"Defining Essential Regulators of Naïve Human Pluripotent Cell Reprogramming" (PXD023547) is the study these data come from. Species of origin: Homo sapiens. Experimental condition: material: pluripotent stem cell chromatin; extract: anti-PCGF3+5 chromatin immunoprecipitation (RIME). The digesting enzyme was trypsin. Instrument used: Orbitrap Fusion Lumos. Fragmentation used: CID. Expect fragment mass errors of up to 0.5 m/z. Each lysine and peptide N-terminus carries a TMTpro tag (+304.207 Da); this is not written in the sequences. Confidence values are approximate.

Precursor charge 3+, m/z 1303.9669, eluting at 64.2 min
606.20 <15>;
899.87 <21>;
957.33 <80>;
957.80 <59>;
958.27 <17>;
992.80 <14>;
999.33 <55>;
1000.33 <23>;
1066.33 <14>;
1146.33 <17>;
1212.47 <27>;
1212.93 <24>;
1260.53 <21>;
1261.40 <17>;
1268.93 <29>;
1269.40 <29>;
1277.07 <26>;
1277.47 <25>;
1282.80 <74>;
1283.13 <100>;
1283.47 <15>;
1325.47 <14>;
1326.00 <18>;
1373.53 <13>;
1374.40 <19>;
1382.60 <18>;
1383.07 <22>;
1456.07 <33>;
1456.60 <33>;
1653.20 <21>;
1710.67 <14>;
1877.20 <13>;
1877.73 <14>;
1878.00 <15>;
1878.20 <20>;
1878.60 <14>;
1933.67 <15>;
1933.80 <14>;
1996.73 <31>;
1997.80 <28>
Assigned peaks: 999.33 y8, 1146.33 y9, 1260.53 y10, 1373.53 y11, 1996.73 y16, 1653.20 y24++, 1710.67 y25++, 606.20 b3, 899.87 b10++, 957.33 b11++, 992.80 b12++, 1066.33 b13++, 1212.47 b15++, 1268.93 b16++, 1326.00 b17++, 1383.07 b18++, 1456.07 b19++, 1000.33 y8 M+1, 1261.40 y10 M+1, 1997.80 y16 M+1
Candidate sequences:
#1 ADN[+0.9840]NFNKEQQN[+0.9840]AFYEILNM[+15.9949]PNLNEEQR (confidence 0.45)
#2 ADNNFN[+0.9840]KEQQN[+0.9840]AFYEILNM[+15.9949]PNLNEEQR (confidence 0.05)
#3 ADNN[+0.9840]FNKEQQN[+0.9840]AFYEILNM[+15.9949]PNLNEEQR (confidence 0.05)
#4 ADNNFNKEQ[+0.9840]QN[+0.9840]AFYEILNM[+15.9949]PNLNEEQR (confidence 0.05)
Localization is not certain.
Observed mass: 3908.879 Da